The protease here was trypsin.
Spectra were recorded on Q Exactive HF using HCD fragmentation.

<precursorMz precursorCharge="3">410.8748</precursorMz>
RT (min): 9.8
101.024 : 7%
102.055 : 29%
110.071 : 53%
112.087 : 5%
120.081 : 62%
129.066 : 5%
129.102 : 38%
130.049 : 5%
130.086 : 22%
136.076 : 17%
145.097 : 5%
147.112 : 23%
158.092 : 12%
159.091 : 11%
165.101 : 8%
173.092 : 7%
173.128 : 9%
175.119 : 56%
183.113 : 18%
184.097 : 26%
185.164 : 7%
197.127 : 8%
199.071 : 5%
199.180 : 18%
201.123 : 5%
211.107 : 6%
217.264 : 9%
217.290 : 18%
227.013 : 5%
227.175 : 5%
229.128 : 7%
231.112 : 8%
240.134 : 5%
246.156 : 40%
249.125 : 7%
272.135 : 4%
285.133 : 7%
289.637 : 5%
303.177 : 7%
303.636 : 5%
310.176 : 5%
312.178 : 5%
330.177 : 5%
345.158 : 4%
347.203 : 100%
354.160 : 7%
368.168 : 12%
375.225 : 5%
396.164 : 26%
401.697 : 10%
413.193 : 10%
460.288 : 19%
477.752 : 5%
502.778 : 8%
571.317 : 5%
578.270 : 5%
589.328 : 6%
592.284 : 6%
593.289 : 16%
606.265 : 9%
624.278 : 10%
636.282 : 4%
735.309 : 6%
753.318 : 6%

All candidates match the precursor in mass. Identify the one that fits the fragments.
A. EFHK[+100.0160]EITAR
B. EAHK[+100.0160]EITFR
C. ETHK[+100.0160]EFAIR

Pick A, EFHK[+100.0160]EITAR. Matches among the b and y ions: 6 for A, 1 for B and 1 for C.

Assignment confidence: confident
Fragment annotation: a1 (102.055); immonium H (110.071); immonium R-17 (112.087); immonium F (120.081); int TA-28 (145.097); y1-17 (158.092); y3-18(2+) (165.101); int TA (173.092); y1 (175.119); y2-17 (229.128); y2 (246.156); a2 (249.125); int FH (285.133); y3-17 (330.177); y3 (347.203); b3-18 (396.164); y4 (460.288); y7(2+) (477.752); y5-18 (571.317); y5 (589.328); b4-18 (624.278); b5-18 (753.318)